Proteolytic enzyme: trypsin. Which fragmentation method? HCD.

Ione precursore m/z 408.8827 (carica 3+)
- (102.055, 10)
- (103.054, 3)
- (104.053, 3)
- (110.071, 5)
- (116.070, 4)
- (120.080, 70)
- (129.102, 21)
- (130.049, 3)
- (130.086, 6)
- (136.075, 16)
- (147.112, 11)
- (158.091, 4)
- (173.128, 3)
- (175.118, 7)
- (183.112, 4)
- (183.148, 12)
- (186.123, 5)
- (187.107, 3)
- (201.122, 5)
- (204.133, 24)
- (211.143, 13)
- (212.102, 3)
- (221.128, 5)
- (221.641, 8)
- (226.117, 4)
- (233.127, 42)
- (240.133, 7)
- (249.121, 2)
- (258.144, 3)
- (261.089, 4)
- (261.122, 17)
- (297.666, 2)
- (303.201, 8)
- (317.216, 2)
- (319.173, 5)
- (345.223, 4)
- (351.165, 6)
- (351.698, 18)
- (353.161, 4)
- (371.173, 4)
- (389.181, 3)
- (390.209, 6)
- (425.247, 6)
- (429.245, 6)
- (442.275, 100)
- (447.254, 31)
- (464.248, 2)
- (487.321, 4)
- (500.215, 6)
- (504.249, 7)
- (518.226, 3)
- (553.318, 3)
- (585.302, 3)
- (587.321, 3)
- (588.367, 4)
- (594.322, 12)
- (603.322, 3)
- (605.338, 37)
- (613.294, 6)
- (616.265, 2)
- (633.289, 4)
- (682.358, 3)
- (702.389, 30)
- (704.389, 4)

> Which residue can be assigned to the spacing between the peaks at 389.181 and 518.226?
The step is 129.045; glutamate (E) has residue mass 129.043 and matches it.

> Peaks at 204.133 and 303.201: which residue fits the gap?
Gap 99.068: valine (V), residue mass 99.068.

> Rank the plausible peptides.
EKMELFGSVGK (near certain)

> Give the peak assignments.
ion	m/z
a1	102.06
imm M	104.05
imm F	120.08
y1-H2O	129.10
y1-NH3	130.09
y1	147.11
y2-H2O	186.12
y2-NH3	187.11
y2	204.13
b2-H2O	240.13
b2	258.14
y6++	297.67
y3	303.20
b3-H2O	371.17
b3	389.18
y5-H2O	429.25
y5	447.25
b4-H2O	500.22
b4	518.23
y6	594.32
b5-H2O	613.29
Another precursor seems to contribute: LPYPGLR (2+, m/z 408.24): y1 175.12, b2 211.14, y3 345.22, y4 442.28, y5 605.34, y6 702.39